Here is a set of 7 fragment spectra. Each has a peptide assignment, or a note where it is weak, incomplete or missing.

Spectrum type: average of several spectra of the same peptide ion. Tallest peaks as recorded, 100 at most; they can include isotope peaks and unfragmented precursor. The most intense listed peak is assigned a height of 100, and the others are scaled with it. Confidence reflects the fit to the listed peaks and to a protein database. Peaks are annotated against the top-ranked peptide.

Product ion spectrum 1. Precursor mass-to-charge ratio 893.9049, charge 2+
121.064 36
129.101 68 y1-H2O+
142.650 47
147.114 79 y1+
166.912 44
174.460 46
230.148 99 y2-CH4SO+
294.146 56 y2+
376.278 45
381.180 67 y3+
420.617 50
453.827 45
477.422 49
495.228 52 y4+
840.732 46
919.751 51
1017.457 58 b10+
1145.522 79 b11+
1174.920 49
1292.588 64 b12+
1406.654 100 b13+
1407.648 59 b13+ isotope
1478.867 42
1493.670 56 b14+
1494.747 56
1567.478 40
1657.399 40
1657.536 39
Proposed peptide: SGSTDQAVRDQFNSM[Oxidation]K
Estimated probability: 0.90

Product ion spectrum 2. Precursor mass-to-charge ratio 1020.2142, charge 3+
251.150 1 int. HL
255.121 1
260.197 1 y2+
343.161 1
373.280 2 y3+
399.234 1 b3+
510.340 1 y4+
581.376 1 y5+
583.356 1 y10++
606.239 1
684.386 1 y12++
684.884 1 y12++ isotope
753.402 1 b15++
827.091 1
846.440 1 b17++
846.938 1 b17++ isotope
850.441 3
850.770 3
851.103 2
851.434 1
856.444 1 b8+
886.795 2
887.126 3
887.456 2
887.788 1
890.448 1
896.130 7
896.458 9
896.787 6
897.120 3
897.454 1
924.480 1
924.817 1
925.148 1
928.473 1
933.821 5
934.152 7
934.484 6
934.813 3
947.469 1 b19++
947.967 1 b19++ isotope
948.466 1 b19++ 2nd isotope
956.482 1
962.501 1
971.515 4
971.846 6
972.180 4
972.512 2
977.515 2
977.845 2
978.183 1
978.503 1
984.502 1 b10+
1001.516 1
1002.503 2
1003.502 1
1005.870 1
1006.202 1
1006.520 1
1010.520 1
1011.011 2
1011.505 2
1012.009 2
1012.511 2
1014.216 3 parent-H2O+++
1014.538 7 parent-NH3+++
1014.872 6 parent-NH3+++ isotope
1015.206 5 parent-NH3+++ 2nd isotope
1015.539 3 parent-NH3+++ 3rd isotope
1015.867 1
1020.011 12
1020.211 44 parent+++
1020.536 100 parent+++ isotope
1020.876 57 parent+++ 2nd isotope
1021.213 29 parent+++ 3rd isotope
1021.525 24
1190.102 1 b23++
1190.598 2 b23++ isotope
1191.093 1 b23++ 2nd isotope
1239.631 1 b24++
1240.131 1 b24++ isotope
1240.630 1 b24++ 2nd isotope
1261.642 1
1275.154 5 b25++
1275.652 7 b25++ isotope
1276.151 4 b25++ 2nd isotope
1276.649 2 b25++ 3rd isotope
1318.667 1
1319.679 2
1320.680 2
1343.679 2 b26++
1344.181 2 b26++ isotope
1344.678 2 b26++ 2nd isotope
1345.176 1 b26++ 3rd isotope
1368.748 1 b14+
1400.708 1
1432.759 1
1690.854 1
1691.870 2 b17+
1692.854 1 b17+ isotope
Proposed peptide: RIEAVTGEGAIATVHADSDRLSEVAHLLK
Estimated probability: 0.90

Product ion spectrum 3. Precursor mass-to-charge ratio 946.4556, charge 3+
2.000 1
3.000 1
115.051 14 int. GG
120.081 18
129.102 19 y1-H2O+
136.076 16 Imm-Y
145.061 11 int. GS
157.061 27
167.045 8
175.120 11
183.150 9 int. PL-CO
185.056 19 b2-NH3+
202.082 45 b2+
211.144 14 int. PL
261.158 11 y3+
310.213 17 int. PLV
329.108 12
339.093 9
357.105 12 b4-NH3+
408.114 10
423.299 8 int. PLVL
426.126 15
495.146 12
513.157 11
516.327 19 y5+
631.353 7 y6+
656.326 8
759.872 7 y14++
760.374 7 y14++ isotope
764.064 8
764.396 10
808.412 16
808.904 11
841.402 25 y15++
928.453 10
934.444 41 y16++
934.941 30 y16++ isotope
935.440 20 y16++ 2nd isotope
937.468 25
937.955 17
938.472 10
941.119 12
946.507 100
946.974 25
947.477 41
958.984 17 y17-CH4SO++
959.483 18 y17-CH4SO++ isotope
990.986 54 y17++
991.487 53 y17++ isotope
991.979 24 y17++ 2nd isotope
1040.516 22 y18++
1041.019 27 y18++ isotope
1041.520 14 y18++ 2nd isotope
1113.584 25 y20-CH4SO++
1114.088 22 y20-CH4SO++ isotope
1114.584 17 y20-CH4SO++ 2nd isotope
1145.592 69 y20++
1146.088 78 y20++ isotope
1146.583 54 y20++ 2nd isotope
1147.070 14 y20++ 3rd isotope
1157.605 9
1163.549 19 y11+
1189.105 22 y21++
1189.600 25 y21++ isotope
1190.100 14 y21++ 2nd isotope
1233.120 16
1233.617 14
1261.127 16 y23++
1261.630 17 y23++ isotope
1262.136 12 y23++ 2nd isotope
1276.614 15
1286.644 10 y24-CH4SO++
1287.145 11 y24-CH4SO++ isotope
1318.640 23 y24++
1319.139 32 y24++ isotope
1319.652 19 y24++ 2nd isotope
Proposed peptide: SNN[Deamidated]GSSPLVLWYNQLGM[Oxidation]NDVDRVGGK
Estimated probability: 0.99

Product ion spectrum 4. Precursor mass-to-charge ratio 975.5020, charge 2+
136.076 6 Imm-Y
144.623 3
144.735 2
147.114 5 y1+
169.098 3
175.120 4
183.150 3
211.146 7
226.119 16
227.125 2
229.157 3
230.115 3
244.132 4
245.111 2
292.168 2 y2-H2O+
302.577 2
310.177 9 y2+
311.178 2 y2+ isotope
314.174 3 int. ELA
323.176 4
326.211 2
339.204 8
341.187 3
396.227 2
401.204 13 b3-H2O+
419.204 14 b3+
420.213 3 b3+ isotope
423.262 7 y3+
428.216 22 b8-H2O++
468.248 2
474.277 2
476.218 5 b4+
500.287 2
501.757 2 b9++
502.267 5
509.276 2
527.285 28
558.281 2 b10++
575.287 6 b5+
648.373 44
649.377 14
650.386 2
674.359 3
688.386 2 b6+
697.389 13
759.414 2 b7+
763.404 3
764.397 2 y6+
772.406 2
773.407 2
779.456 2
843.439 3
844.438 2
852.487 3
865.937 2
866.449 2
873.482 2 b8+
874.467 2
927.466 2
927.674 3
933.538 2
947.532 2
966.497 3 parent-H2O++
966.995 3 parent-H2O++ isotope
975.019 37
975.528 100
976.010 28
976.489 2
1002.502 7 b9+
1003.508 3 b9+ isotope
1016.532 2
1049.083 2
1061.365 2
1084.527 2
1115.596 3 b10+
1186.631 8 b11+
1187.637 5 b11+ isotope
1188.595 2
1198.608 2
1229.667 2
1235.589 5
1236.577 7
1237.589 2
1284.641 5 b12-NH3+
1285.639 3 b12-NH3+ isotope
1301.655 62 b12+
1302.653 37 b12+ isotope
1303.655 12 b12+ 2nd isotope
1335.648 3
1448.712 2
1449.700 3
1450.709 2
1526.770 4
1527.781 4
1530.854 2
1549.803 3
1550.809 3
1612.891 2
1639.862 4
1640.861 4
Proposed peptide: RFDGVLANELADPQ[Deamidated]LYK
Estimated probability: 0.55
Competing matches: RFDGVLAN[Deamidated]ELADPQLYK - 0.40

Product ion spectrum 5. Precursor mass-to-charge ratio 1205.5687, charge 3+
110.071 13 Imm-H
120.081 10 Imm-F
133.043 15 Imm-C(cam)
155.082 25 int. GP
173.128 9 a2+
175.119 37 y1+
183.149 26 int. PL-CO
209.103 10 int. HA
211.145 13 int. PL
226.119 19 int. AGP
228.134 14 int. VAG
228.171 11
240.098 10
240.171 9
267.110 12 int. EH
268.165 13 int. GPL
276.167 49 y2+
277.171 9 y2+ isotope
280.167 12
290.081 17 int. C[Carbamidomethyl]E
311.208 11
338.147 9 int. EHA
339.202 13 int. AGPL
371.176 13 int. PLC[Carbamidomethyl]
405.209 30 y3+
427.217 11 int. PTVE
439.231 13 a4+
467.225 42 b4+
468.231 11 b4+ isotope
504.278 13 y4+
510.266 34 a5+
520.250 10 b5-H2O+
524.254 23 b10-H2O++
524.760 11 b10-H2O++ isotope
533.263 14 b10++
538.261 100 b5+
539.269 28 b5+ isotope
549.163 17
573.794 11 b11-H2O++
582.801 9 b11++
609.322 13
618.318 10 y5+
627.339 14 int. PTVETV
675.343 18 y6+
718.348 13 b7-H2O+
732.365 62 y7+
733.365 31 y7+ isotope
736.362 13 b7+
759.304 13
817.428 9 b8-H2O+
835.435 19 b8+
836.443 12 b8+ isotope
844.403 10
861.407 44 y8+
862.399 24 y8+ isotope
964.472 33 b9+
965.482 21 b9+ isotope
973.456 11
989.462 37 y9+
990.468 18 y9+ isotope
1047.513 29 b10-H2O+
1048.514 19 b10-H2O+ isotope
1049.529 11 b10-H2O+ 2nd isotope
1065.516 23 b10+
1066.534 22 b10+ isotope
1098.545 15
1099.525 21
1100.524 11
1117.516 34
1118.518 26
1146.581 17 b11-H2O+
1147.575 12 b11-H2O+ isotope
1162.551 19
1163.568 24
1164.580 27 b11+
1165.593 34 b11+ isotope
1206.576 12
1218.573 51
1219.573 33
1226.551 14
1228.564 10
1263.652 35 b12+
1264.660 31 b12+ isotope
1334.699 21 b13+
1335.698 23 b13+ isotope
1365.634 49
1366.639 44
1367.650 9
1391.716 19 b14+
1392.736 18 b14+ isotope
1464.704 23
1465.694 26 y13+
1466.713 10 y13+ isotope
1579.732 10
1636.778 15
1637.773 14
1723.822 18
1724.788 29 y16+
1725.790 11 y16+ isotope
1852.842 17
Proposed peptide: SLEHAPTVETVVAGPLC[Carbamidomethyl]ESGDVFTQ[Deamidated]QEGGNVETR
Estimated probability: 0.98

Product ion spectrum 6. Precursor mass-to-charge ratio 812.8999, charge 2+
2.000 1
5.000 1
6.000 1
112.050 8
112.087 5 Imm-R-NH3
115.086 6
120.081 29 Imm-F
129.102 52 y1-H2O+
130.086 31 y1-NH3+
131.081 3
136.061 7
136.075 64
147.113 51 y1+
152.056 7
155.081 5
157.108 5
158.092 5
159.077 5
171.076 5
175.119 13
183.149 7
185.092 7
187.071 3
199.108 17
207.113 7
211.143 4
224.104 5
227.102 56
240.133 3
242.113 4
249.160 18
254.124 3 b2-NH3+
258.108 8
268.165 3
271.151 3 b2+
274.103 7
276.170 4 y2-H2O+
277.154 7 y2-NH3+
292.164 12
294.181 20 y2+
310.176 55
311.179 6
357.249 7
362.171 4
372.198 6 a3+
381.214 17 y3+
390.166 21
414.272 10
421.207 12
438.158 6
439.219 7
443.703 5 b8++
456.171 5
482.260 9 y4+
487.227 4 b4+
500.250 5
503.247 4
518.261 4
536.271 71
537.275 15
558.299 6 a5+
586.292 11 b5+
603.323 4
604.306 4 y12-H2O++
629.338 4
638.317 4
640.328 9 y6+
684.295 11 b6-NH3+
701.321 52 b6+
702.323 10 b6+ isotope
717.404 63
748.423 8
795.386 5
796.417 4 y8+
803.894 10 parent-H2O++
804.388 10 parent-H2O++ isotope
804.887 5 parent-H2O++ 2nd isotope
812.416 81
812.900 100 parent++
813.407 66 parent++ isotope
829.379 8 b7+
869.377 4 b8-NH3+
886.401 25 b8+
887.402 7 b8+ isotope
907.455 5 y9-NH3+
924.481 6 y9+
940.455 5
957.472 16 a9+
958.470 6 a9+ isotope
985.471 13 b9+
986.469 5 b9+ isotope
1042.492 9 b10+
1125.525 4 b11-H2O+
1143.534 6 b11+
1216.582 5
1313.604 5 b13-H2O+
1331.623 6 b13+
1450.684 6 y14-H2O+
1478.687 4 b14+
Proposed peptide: RNESVDQGVGTTSFK
Estimated probability: 0.99

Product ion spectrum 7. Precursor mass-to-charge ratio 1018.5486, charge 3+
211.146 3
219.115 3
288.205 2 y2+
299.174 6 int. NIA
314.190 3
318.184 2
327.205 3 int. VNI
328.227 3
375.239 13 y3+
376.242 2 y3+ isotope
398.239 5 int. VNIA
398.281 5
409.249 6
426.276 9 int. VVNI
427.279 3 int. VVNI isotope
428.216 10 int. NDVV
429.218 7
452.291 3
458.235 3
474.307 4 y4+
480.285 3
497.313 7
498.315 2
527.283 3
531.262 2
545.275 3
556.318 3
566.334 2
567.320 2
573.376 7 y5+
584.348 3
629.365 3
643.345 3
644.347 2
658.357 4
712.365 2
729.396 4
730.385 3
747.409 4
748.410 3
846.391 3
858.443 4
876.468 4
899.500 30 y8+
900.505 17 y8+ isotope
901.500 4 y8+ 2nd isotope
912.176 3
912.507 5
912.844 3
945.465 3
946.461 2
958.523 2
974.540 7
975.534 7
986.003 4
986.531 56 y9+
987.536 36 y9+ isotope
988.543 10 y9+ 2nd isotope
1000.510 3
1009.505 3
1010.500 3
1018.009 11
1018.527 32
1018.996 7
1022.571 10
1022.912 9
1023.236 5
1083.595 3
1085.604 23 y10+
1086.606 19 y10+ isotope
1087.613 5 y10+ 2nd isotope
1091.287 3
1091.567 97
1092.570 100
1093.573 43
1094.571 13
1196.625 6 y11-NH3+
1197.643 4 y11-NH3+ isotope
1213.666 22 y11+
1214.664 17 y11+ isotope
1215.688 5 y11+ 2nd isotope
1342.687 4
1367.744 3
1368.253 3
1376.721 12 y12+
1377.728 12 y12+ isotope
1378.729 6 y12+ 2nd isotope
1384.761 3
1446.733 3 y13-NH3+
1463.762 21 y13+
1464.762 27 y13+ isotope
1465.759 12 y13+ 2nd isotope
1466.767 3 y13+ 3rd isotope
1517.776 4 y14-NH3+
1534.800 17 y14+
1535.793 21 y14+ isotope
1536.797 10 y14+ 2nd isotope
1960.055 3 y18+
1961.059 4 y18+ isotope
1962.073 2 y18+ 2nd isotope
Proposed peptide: SHKAIMVNGRVVNIASYQVSPNDVVSIR
Estimated probability: 0.99

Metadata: The sample analysed here came from Escherichia coli. Fragmented by HCD.